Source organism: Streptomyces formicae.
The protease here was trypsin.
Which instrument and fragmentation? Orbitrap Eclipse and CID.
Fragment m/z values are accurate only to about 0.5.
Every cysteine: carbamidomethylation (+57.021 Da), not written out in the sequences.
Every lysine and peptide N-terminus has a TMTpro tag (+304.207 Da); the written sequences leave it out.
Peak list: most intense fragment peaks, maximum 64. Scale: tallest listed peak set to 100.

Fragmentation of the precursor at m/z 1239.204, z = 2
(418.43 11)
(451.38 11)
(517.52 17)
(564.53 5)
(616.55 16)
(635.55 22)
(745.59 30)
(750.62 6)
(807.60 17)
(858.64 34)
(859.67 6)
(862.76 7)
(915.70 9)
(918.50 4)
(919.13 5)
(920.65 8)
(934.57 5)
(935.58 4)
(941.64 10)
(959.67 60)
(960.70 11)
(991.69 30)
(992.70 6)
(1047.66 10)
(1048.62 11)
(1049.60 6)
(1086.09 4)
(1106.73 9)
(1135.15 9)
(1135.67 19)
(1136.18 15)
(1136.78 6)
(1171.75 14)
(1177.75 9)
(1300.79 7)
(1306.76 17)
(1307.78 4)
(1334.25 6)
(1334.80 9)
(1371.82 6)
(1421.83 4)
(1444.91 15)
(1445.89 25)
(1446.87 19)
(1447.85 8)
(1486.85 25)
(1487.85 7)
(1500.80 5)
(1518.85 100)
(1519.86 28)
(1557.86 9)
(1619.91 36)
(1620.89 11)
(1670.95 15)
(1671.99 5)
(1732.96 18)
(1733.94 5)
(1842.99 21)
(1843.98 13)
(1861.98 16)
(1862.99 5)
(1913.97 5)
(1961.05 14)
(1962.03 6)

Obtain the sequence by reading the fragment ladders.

A precursor at m/z 1239.204 with charge 2+ means a neutral mass of 2476.393 Da.

Here is the y series, read from the C-terminus and starting from water plus a proton (19.018):
y1 451.38: +432.36 = K(+304.21)
y2 564.53: +113.15 = L/I
y3 635.55: +71.02 = A
y4 750.62: +115.07 = D
y5 807.60: +56.98 = G
y6 920.65: +113.05 = L/I
y7 991.69: +71.04 = A
y8 1106.73: +115.04 = D
y9 1177.75: +71.02 = A
y10 1306.76: +129.01 = E
y11 1421.83: +115.07 = D
y12 1518.85: +97.02 = P
y13 1619.91: +101.06 = T
y14 1732.96: +113.05 = L/I
y15 1861.98: +129.02 = E
y16 1961.05: +99.07 = V
MH+ minus the last y ion: 516.35 = a gap that fits D + P, or L/I + V, after taking off the terminal +304.21 (order open)

Starting from a proton (1.007), the b series reads from the N-terminus:
b1 418.43: +417.42 = L/I with the terminal +304.21
b2 517.52: +99.09 = V
b3 616.55: +99.03 = V
b4 745.59: +129.04 = E
b5 858.64: +113.05 = L/I
b6 959.67: +101.03 = T
b8 1171.75: +212.08 = a gap that fits D + P, or L/I + V (order open)
b9 1300.79: +129.04 = E
b10 1371.82: +71.03 = A
b11 1486.85: +115.03 = D
b12 1557.86: +71.01 = A
b13 1670.95: +113.09 = L/I
b15 1842.99: +172.04 = a gap that fits A + T, or D + G (order open)
b16 1913.97: +70.98 = A
Last b ion to MH+ minus water: 545.42 = a gap that fits K(+304.21) + L/I (order open)

The sequence assigned to this spectrum is LVVELTPDEADALGDALK, and its computed mass is 2476.392 Da. Telling L from I takes more than these masses.

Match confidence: 99%
Ions assigned: b1 (418.43), y1 (451.38), b2 (517.52), y2 (564.53), b3 (616.55), y3 (635.55), b4 (745.59), y4 (750.62), y5 (807.60), b5 (858.64), b5 13C (859.67), y6 (920.65), b6-18 (941.64), b6 (959.67), b6 13C (960.70), y7 (991.69), y7 13C (992.70), y8 (1106.73), b8 (1171.75), y9 (1177.75), b9 (1300.79), y10 (1306.76), y10 13C (1307.78), b10 (1371.82), y11 (1421.83), b11 (1486.85), b11 13C (1487.85), y12-18 (1500.80), y12 (1518.85), y12 13C (1519.86), b12 (1557.86), y13 (1619.91), y13 13C (1620.89), b13 (1670.95), b13 13C (1671.99), y14 (1732.96), y14 13C (1733.94), b15 (1842.99), y15 (1861.98), y15 13C (1862.99), b16 (1913.97), y16 (1961.05), y16 13C (1962.03)